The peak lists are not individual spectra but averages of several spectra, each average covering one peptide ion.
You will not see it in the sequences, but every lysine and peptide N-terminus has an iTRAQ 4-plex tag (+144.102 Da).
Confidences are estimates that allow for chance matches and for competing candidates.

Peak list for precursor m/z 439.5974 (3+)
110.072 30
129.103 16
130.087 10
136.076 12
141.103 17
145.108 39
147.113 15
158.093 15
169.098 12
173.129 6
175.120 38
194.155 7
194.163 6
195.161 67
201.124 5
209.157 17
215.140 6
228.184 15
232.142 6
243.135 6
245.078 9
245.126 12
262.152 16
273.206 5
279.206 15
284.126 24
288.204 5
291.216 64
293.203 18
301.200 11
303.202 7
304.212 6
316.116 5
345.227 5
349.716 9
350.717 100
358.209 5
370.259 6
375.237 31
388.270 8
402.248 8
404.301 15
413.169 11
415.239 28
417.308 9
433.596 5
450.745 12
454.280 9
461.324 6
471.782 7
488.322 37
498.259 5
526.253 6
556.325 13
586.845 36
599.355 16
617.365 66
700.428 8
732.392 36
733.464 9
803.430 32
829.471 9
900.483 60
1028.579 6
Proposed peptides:
1. KPADELLSR [0.99]
Formula: C52[13C]6H101N15[15N]2O17 | Calculated monoisotopic mass: 1315.7703 Da | Share of listed intensity explained: 63% | Cleavages seen: 8 of 8 | Order not shown by the fragments: none
Identified fragments:
  141.103 int(PA-CO)
  145.108 intact tag
  158.093 y1-NH3
  169.098 int(PA)
  173.129 int(LS-CO)
  175.120 y1
  201.124 int(LS)
  209.157 b1++
  215.140 int(EL-CO)
  243.135 int(EL)
  245.078 int(DE)
  245.126 y2-NH3
  262.152 y2
  284.126 int(PAD)
  293.203 b3++
  316.116 int(ADE)
  350.717 b4++
  358.209 y3-NH3
  375.237 y3
  413.169 int(PADE)
  415.239 b5++
  417.308 b1
  433.596 parent-H2O+++
  450.745 y8++
  471.782 b6++
  488.322 y4
  526.253 int(PADEL)
  599.355 y5-H2O
  617.365 y5
  700.428 b4
  732.392 y6
  803.430 y7
  829.471 b5
  900.483 y8

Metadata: The sample was sourced from Plasmodium falciparum. Fragmentation type: HCD.